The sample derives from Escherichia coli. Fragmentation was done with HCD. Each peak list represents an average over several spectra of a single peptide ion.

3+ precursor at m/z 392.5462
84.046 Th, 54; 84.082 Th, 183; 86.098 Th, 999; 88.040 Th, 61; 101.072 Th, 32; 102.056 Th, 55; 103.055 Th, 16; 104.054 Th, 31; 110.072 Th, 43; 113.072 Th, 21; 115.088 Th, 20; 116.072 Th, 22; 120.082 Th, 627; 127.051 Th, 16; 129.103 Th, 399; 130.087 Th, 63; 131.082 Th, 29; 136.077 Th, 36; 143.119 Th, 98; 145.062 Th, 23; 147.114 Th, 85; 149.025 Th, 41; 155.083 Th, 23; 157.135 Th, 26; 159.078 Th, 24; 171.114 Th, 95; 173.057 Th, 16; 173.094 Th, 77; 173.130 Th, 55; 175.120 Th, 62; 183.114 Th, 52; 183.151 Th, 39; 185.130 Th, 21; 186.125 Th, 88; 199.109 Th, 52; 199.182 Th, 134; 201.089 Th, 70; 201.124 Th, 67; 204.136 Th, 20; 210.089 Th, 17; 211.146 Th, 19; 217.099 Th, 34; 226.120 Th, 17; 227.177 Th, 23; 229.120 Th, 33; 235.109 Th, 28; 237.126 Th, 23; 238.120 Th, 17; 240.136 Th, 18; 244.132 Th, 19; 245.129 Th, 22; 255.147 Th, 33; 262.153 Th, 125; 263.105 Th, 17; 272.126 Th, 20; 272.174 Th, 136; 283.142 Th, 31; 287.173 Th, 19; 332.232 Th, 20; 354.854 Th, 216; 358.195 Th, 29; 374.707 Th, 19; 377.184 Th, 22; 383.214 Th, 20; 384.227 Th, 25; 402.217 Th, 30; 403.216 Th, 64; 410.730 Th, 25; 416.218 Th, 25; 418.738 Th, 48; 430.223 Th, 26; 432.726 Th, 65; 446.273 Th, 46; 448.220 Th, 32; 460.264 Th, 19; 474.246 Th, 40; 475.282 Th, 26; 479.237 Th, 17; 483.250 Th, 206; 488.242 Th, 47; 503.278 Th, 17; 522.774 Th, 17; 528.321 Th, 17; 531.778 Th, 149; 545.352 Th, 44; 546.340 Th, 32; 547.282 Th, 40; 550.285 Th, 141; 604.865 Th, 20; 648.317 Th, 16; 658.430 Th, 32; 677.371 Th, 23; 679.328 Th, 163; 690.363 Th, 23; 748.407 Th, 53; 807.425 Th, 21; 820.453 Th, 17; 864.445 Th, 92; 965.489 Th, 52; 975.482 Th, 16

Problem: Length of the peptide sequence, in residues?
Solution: Peptide length = 10 residues.

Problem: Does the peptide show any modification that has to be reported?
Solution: Nope.

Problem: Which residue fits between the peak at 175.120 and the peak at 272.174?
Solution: The match is proline (P): gap 97.054, residue mass 97.053.

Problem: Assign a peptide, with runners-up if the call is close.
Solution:
#1 LPTGKEFMPR 99%

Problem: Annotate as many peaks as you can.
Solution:
86.098	imm. L/I
120.082	imm. F
354.854	y9+++
483.250	y8++
84.082	imm. K-NH3
679.328	y5+
531.778	y9++
550.285	y4+
272.174	y2+
171.114	internal-PT-CO
864.445	y7+
186.125	internal-GK
432.726	y7++
403.216	y3+
175.120	y1+
102.056	imm. E
84.046	imm. E-H2O
965.489	y8+
199.109	internal-PT
474.246	y8-H2O++
183.151	a2+
255.147	y2-NH3+
104.054	imm. M
131.082	internal-TG-CO
416.218	internal-TGKE
384.227	internal-PTGK
159.078	internal-TG
807.425	y6+
211.146	b2+
287.173	internal-TGK
522.774	y9-H2O++